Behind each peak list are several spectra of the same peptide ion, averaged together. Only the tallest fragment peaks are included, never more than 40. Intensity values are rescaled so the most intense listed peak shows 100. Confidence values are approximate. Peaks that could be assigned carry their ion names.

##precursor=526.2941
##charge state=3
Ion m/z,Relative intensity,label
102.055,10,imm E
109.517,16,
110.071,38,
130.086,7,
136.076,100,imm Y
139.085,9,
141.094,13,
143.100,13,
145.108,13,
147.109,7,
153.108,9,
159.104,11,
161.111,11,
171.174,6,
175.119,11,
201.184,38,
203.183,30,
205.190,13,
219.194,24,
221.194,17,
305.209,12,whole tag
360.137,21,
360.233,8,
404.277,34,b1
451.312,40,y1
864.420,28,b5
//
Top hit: [+304.2054]-VSEEDYVK[+304.2054]
Match confidence: fairly confident, 90%
Chemical formula: C56[13C]14H113N15[15N]2O23
Source protein: 5-methyltetrahydropteroyltriglutamate--homocysteine methyltransferase 1 (MS1, O50008)
Species: Arabidopsis thaliana

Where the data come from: In terms of species, the sample is from Arabidopsis thaliana. Fragmentation: HCD.